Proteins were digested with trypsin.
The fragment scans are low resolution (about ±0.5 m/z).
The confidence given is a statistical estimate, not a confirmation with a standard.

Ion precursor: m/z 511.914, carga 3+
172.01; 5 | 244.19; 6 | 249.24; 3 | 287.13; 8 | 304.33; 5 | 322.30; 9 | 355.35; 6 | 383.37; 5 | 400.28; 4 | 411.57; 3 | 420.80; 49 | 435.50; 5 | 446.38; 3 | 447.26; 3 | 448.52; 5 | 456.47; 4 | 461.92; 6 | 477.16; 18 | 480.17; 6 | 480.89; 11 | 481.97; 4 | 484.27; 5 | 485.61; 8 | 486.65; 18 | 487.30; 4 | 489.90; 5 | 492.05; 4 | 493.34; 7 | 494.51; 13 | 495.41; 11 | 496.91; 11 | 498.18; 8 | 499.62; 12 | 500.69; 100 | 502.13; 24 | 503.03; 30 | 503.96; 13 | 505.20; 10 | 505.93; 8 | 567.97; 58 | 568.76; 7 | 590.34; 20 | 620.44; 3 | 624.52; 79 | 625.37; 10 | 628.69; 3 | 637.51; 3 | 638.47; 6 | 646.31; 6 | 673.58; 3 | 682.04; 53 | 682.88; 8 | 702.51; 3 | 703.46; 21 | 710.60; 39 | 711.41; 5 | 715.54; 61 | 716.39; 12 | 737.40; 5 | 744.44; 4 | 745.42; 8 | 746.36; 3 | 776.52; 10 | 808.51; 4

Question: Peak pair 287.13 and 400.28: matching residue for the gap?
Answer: Measured gap 113.15 versus residue mass 113.08: a match to leucine or isoleucine (L/I).

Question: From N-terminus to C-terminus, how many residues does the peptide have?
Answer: Number of residues: 14.

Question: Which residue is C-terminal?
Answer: Lysine (K)

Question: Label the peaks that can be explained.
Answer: y2 +PK at 244.19, y5 +QHE at 638.47, y6 +V at 737.40, y7 +A at 808.51, y8²⁺ +N at 461.92, y10²⁺ +DP at 567.97, y11²⁺ +L at 624.52, y12²⁺ +D at 682.04, y13²⁺ +G at 710.60, b2 +NG at 172.01, b3 +D at 287.13, b4 +L at 400.28, b5-NH3 at 498.18

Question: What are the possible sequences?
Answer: NGDLDPNAVQHEPK
Conf.: high, 99%

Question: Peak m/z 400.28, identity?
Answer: Ion: b4. m/z: 400.28. Corresponds to the first 4 residues (NGDL), charge 1+.

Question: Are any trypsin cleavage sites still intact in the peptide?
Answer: The peptide contains none.

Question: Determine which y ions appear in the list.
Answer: y2, y5, y6, y7, y8, y10, y11, y12 and y13.

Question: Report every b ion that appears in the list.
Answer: b2, b3 and b4.